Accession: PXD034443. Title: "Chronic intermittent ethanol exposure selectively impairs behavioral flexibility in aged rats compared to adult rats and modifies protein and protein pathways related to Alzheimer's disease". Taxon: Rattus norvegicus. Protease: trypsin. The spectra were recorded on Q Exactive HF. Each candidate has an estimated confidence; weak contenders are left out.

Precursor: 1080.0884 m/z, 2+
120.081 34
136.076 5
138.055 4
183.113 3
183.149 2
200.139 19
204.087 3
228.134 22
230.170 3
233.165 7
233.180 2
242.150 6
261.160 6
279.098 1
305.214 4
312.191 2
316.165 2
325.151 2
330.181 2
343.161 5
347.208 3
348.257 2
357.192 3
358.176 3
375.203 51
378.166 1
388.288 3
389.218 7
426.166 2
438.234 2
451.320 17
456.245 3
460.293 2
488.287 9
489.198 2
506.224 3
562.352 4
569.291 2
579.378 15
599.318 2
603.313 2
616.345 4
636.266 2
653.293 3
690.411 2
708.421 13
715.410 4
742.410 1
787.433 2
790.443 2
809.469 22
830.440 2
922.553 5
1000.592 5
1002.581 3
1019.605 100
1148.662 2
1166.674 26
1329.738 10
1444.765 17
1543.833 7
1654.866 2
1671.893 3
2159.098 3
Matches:
1) NLFIQVDYFPLTEQK(tmtpro)	secure
Mass error: -0.6 ppm
Intensity explained: 90%
Backbone bonds with an ion: 13 of 14
Protein match: Contactin-associated protein 1 (Cntnap1, P97846)
Residues: 1155-1169
Species: Rattus norvegicus
Precursor neutral mass: 2158.162 Da
Peaks accounted for: {"Imm-F": 120.081, "Imm-Y": 136.076, "a2+": 200.139, "b2+": 228.134, "internal LF-CO": 233.165, "internal IQ": 242.150, "internal LF": 261.160, "internal DY": 279.098, "intact tag": 305.214, "internal PLT": 312.191, "internal QVD": 343.161, "a3+": 347.208, "b3-H2O+": 357.192, "b3-NH3+": 358.176, "b3+": 375.203, "internal VDY": 378.166, "internal FIQ": 389.218, "internal DYF": 426.166, "y1+": 451.320, "internal IQVD": 456.245, "a4+": 460.293, "b4+": 488.287, "internal QVDY": 506.224, "y2-NH3+": 562.352, "internal PLTEQ": 569.291, "y2+": 579.378, "b5-NH3+": 599.318, "b5+": 616.345, "y3-H2O+": 690.411, "y3+": 708.421, "b6+": 715.410, "y4+": 809.469, "b7+": 830.440, "y5+": 922.553, "y6-NH3+": 1002.581, "y6+": 1019.605, "y7-H2O+": 1148.662, "y7+": 1166.674, "y8+": 1329.738, "y9+": 1444.765, "y10+": 1543.833, "y11-NH3+": 1654.866, "y11+": 1671.893}